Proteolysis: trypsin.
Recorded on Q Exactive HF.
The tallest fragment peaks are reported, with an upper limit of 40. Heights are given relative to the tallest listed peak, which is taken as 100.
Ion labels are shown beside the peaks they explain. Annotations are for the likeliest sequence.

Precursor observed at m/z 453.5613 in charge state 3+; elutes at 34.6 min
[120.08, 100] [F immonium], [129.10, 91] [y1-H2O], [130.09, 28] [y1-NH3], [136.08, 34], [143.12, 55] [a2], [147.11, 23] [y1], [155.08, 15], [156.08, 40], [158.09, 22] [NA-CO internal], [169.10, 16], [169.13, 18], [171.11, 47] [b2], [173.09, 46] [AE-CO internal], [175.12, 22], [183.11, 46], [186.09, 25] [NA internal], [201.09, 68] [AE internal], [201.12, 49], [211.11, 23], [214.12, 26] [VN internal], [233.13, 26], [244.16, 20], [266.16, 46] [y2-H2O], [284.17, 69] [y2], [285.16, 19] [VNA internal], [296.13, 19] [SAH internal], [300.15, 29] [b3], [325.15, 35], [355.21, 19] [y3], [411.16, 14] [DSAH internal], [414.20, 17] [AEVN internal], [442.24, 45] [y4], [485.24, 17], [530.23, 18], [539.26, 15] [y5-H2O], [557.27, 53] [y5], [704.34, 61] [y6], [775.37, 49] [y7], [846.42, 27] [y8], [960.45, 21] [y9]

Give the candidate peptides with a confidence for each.
VAEVNAAFDSAHK
P(correct): 99%
Alternatives: none found

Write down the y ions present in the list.
y1, y2, y3, y4, y5, y6, y7, y8 and y9.